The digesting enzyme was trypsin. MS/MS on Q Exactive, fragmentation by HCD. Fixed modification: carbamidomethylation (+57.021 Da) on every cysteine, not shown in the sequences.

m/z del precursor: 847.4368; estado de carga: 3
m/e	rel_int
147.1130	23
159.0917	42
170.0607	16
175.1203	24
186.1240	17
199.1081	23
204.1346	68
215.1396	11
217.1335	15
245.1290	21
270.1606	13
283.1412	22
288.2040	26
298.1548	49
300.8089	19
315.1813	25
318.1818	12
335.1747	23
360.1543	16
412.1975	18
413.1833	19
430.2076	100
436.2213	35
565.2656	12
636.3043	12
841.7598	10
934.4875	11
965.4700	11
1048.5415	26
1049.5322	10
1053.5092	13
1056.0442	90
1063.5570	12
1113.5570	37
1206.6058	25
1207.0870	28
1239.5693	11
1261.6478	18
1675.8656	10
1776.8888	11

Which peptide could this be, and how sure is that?
  KWDPFYSEILGRPTTLAETMGK (99%)

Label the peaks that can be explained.
b3 (430.2076); y19++ (1056.0442); y2 (204.1346); b2-NH3 (298.1548); Imm-W (159.0917); y20++ (1113.5570); y4 (436.2213); y10 (1048.5415); b2 (315.1813); y21++ (1206.6058); y3 (335.1747); internal-PT (199.1081); y1 (147.1130); y5++ (283.1412); internal-PF (245.1290); b3-NH3 (413.1833); y12 (1261.6478); b3-H2O (412.1975); y2-H2O (186.1240); internal-DPF (360.1543); internal-PF-CO (217.1335); y6 (636.3043); y5 (565.2656); internal-TL (215.1396); parent-NH3+++ (841.7598)

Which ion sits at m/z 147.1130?
The identity of the m/z 147.1130 peak is y1: the last residue (K), charge 1+.